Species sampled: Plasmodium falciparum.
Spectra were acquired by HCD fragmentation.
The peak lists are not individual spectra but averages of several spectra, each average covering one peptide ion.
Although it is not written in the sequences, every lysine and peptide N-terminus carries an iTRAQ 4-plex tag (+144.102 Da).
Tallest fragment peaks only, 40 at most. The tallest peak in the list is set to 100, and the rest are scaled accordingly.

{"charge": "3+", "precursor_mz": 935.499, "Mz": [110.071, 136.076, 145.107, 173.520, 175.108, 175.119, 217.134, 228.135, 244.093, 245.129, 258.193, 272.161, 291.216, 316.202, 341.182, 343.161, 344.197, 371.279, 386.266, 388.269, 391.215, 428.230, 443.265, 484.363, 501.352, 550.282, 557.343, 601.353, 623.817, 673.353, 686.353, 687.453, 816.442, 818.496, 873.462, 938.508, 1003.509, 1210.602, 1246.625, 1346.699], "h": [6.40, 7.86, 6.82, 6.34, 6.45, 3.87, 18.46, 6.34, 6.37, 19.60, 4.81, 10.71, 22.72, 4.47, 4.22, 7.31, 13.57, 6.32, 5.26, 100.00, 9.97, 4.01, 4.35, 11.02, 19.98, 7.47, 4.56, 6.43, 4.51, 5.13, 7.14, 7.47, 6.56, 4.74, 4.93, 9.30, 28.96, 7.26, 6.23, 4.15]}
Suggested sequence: VM[Oxidation]PLNTGEPFVVQDIDAMSVLPK - 90%
PTMs: oxidation on M2 | Formula: C120[13C]6H206N28[15N]2O37S2 | Calculated mass: 2803.4744 Da | Matched intensity: 67% | Stretches of unproven order: V1-M2, P3-L4, N5-T6, E8-F10, V11-A17, S19-V20
Annotated peaks: y1 +K (291.216), y2 +P (388.269), y3 +L (501.352), y5 +SV (687.453), y6 +M (818.496), b2 +VM[Oxidation] (391.215), b4 +PL (601.353), b6 +NT (816.442), b7 +G (873.462), b10 +EPF (1246.625), b8-CH4SO (938.508), int PF-CO (217.134), int LN (228.135), int QD (244.093), int PF (245.129), int VQD (343.161), int PFV (344.197), int PFVV (443.265), int PFVVQD (686.353), intact tag (145.107)